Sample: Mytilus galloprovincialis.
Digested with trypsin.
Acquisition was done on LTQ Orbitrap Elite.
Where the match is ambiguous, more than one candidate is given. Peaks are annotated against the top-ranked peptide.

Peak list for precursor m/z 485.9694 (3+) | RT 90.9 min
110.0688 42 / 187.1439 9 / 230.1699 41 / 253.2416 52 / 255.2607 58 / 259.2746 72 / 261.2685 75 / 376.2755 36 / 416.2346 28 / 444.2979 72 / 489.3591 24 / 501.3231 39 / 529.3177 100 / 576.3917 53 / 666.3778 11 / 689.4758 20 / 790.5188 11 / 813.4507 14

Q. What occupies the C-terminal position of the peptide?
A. Lysine, K.

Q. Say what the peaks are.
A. tag ion = 230.1699, y1 = 376.2755, b2 = 416.2346, y2 = 489.3591, a3 = 501.3231, b3 = 529.3177, y3 = 576.3917, b4 = 666.3778, y4 = 689.4758, y5 = 790.5188

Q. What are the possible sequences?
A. (tmt)-EGLHTLSIK(tmt)
Estimated confidence: 0.99

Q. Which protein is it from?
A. Filamin (MGAL_10B076693, A0A8B6H907), residues 421 to 429.

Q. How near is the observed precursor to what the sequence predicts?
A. The mass error is +0.1 ppm, as the calculated m/z is 485.9694.